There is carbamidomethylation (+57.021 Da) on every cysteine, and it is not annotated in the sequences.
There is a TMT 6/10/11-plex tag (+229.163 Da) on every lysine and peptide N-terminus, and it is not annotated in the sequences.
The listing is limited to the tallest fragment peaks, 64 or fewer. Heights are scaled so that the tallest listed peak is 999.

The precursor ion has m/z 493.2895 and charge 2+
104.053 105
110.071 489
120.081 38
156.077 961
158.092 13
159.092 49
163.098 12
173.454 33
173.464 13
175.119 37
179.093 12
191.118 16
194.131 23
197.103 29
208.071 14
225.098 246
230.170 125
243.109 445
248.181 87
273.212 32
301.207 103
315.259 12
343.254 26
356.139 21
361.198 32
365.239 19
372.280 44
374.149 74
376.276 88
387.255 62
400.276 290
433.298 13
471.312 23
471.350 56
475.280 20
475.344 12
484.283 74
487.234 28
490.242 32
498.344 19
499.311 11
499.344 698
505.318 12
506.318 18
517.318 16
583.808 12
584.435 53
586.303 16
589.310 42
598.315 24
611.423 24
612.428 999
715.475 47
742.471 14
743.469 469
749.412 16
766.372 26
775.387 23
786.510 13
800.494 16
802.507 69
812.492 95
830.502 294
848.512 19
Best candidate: AVVLMSH (99%)
Calculated monoisotopic mass: 984.5629 Da
Precursor error: +1.5 ppm
Matched intensity: 85%
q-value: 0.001
From protein: Phosphoglycerate kinase 2 (PGK2, P07205)
Position in protein: 57-63
Precursor neutral mass: 984.564 Da
Specificity: one end was not made by the enzyme
Order not fixed by the main ion series: none
Identified fragments: 156.077 y1, 243.109 y2, 374.149 y3, 487.234 y4, 586.303 y5, 301.207 b1, 400.276 b2, 499.344 b3, 612.428 b4, 743.469 b5, 830.502 b6, 225.098 y2-18, 356.139 y3-18, 812.492 b6-18, 273.212 a1, 372.280 a2, 471.350 a3, 584.435 a4, 715.475 a5, 802.507 a6, 484.283 prec-18^2, 104.053 M immonium, 110.071 H immonium, 230.170 whole tag

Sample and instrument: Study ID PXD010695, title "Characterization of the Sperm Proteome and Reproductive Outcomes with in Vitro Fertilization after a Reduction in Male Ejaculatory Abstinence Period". Organism: Homo sapiens. Sample details: material: sperm from semen; clinical group: normal. Proteins were proteolysed with trypsin. Which instrument and fragmentation? Orbitrap Fusion and HCD.